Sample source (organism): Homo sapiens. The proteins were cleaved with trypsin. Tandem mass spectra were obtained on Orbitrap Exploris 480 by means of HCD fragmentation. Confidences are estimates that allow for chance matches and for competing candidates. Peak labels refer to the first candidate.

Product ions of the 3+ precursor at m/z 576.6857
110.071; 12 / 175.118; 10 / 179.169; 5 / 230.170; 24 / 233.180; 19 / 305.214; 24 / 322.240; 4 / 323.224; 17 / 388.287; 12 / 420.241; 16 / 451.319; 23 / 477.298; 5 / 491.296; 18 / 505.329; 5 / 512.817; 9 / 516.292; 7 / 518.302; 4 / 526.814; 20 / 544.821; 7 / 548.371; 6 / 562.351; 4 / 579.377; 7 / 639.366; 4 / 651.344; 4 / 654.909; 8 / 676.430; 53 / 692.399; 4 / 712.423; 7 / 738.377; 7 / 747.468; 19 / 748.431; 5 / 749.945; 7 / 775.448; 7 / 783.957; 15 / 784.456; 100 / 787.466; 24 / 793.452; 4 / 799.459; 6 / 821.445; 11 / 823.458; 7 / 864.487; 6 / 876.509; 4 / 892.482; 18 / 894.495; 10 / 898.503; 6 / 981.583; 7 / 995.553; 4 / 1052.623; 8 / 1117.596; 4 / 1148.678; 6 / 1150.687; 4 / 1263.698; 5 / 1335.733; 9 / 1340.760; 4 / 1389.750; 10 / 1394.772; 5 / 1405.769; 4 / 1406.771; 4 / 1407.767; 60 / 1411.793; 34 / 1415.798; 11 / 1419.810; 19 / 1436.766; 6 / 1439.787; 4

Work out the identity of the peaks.
305.214 = intact tag | 420.241 = b1 | 451.319 = y1 | 491.296 = b3++ | 518.302 = b4-NH3++ | 526.814 = b4++ | 562.351 = y2-NH3 | 579.377 = y2 | 639.366 = b6++ | 654.909 = y6++ | 676.430 = y3 | 747.468 = y4 | 876.509 = y5 | 981.583 = b3 | 1052.623 = b4

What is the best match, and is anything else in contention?
[+304.2071]-DK[+304.2071]EAPQK[+304.2071], 99%

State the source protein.
Vitamin K-dependent protein C (PROC, P04070), residues 451 to 457.

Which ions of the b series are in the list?
b1, b3, b4 and b6.

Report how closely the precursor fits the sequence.
We calculate m/z 576.6872, so the error is -2.7 ppm.